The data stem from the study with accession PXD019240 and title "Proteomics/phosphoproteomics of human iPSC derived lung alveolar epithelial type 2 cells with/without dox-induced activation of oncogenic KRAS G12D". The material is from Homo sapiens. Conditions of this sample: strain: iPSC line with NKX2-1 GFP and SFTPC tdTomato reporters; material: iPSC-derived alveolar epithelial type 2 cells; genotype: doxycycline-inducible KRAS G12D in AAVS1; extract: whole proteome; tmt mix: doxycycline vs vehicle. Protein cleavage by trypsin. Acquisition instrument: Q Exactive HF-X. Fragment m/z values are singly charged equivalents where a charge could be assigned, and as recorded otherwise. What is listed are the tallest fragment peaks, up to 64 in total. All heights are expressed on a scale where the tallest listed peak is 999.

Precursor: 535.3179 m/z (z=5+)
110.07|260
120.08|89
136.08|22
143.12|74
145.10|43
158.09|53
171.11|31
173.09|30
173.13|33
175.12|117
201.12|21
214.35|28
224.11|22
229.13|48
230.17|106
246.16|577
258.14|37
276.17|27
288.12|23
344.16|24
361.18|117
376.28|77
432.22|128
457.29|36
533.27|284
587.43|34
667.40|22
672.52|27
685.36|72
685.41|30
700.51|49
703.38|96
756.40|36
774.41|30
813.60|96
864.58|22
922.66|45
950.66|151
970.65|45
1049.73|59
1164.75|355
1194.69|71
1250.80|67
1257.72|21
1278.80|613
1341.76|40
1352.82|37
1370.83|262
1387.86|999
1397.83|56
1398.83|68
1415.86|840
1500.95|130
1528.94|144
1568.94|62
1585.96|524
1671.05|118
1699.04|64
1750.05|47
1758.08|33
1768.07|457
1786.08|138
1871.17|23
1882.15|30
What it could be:
1. (+229.16)-K(+229.16)ILHVDNHIGISIAGLTADAR	secure
PTMs: a TMT 6/10/11-plex tag on the N-terminus and a TMT 6/10/11-plex tag on K1
Formula: C113[13C]8H204N32[15N]2O33
Precursor mass error: -0.3 ppm
Intensity explained: 89%
Bonds covered: 19 of 20
Protein match: Proteasome subunit alpha type-1 (PSMA1, P25786)
Neutral mass: 2671.553 Da
Order taken from the database: G15-L16
Annotation: y1 175.12, y2 246.16, y3 361.18, y4 432.22, y5 533.27, y7 703.38, y8 774.41, y13 1257.72, b1 587.43, b2 700.51, b3 813.60, b4 950.66, b5 1049.73, b6 1164.75, b7 1278.80, b8 1415.86, b9 1528.94, b10 1585.96, b11 1699.04, b12 1786.08, y1-NH3 158.09, y2-NH3 229.13, y3-NH3 344.16, y7-H2O 685.36, y8-H2O 756.40, b8-H2O 1397.83, b8-NH3 1398.83, b10-NH3 1568.94, b12-H2O 1768.07, a2 672.52, a4 922.66, a7 1250.80, a8 1387.86, a9 1500.95, a11 1671.05, a12 1758.08, int IG-CO 143.12, int TA-CO 145.10, int IG 171.11, int TA 173.09, int IS-CO 173.13, int IS 201.12, int GIS 258.14, int TAD 288.12, imm(H) 110.07, intact tag 230.17